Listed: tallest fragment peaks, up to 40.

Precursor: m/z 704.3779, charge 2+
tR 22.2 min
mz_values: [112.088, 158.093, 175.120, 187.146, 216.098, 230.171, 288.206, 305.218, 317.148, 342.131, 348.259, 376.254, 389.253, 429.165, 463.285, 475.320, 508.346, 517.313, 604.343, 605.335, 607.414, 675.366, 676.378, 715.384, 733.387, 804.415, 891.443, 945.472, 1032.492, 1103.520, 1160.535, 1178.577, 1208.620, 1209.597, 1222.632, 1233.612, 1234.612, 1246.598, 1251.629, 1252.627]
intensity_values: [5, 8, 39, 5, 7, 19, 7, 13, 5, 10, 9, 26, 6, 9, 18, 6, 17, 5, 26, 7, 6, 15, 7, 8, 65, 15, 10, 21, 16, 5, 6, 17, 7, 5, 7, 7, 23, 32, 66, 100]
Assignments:
y1 +R 175.120
y2 +L 288.206
y3 +T 389.253
y4 +Q 517.313
y5 +S 604.343
y6 +E 733.387
y8 +PD 945.472
y9 +S 1032.492
b1 +(+304.21)-A 376.254
b2 +S 463.285
b4 +PD 675.366
b5 +E 804.415
b6 +S 891.443
y1-NH3 158.093
y6-H2O 715.384
b8-NH3 1103.520
a1 348.259
internal-SQ 216.098
internal-SQT 317.148
internal-PDE 342.131
internal-SPDE 429.165
immonium R-NH3 112.088
tag ion 305.218
Possible identities: {"(+304.21)-ASPDESQTLR": "very high, 99%"}
Chemical formula: C52[13C]7H99N15[15N]2O22
Cleavages seen: 8 of 9
Protein's organism: Mus musculus
Neutral mass: 1406.741 Da
Order taken from the database: P3-D4

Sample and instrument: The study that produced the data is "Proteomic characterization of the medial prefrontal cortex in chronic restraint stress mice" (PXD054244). Sample source (organism): Mus musculus. Recorded for this sample: material: medial prefrontal cortex. Protease used: trypsin. The experiment used Orbitrap Fusion Lumos as its mass spectrometer.